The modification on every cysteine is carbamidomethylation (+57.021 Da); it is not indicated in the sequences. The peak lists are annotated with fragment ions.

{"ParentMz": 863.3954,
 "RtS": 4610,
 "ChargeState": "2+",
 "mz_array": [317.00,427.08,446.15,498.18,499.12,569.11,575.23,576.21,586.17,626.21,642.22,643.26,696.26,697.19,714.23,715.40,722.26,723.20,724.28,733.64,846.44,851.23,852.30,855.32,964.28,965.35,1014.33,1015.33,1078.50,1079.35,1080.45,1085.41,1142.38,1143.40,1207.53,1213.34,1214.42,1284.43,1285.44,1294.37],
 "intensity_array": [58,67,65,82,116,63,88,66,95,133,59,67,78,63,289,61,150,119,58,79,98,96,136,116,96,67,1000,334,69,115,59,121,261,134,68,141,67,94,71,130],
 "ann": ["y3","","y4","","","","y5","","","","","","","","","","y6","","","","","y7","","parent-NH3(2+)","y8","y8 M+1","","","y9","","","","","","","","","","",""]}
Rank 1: METASQNLEFEEAAR [0.90]
Modifications: none; Precursor error: +5.0 ppm; Explained intensity: 16%; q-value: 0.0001; Source protein: UvrABC system protein C (uvrC, P0A8G2); Position in protein: 214-228; Order not shown by the fragments: M1-Q6, A13-R15

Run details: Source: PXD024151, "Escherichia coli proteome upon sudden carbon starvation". Species: Escherichia coli. Sample conditions: material: cells. Proteolysis was carried out with trypsin. Fragmentation: CID; instrument: LTQ Orbitrap Elite. The fragment scans are low resolution (about ±0.5 m/z).